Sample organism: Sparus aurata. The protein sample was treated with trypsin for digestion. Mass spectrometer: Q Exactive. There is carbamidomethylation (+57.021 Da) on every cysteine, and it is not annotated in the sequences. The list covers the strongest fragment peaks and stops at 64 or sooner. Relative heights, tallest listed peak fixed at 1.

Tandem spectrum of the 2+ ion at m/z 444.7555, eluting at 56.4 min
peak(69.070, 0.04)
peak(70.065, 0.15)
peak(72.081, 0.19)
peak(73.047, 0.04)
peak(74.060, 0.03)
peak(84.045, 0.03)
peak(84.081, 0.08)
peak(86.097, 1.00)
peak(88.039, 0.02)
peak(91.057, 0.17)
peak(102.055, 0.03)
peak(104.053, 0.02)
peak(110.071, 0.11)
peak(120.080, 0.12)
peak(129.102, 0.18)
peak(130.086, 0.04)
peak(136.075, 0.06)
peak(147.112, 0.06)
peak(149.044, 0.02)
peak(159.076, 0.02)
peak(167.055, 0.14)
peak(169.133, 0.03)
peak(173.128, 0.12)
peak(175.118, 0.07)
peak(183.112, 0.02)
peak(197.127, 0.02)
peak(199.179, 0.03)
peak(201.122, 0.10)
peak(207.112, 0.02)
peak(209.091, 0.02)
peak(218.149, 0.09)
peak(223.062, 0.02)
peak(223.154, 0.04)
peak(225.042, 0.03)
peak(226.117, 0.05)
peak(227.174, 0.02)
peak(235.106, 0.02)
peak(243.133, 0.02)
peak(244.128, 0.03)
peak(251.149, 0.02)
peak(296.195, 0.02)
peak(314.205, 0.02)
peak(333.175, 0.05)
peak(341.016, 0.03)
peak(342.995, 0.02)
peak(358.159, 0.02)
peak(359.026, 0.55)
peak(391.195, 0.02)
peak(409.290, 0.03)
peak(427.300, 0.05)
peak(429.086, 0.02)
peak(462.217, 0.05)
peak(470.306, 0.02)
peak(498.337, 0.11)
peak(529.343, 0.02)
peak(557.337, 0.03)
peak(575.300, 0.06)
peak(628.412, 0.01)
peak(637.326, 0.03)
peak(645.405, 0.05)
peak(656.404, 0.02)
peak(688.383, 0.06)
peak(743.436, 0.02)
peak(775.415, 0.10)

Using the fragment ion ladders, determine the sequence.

The neutral mass is 887.496 Da for the 2+ precursor at m/z 444.7555.

y ladder from the C-terminus, baseline water + proton = 19.018:
y1 147.112: +128.094 = K
y2 218.149: +71.037 = A
y3 333.175: +115.026 = D
y4 462.217: +129.042 = E
y5 575.300: +113.083 = L/I
y6 688.383: +113.083 = L/I
y7 775.415: +87.032 = S
Delta mass, final y ion to intact peptide (MH+): 113.09 = L/I

The b series goes from the N-terminus, and its starting value is a proton (1.007):
b2 201.122: +200.115 = a mass that would fit L/I + S, or T + V
b3 314.205: +113.083 = L/I

The matching peptide is ISLLEDAK; 887.496 Da is its calculated mass. Caveat: nothing in these steps tells L from I.

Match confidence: almost certain
Peak assignments: {"84.045": "Imm-E-18", "84.081": "Imm-K-17", "86.097": "Imm-L/I", "88.039": "Imm-D", "102.055": "Imm-E", "129.102": "y(1)-18", "130.086": "y(1)-17", "147.112": "y(1)", "173.128": "a(2)", "183.112": "b(2)-18", "201.122": "b(2)", "218.149": "y(2)", "296.195": "b(3)-18", "314.205": "b(3)", "333.175": "y(3)", "358.159": "int. LED", "462.217": "y(4)", "575.300": "y(5)", "688.383": "y(6)", "775.415": "y(7)"}